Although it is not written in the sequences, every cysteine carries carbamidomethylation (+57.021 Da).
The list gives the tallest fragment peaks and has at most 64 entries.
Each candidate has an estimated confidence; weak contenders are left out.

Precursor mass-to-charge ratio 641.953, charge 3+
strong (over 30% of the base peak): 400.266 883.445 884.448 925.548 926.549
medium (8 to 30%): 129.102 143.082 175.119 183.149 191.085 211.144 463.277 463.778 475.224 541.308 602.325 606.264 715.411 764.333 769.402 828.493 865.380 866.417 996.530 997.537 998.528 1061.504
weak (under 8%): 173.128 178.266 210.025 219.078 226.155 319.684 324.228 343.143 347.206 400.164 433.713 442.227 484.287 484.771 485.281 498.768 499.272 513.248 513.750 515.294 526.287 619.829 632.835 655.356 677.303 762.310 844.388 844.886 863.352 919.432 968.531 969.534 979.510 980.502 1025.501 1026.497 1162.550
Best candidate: SMQMFHTPVTSAMQGDR
How sure: very likely, 90%
Formula: C79H126N24O26S3; Intensity explained: 14%; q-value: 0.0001; Protein: Selenocysteine-specific elongation factor (Eefsec, Q9JHW4); Location: 255-271; Protein's organism: Mus musculus; Observed mass: 1922.837 Da; Order taken from the database: S1-M2, Q3-H6, P8-V9, Q14-D16
Peaks accounted for:
175.12 y1
475.22 y4
606.26 y5
677.30 y6
764.33 y7
865.38 y8
1061.50 y10
1162.55 y11
219.08 b2
762.31 b6
863.35 b7
844.39 y15-H2O²⁺
844.89 y15-NH3²⁺
191.09 a2

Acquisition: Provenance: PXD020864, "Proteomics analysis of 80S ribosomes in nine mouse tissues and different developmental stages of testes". Sample: Mus musculus. The sample: material: liver; time: adult; extract: 80S ribosome (monosome) proteins. The digest was prepared with trypsin. For these measurements the instrument was Orbitrap Fusion Lumos and fragmentation was done by HCD.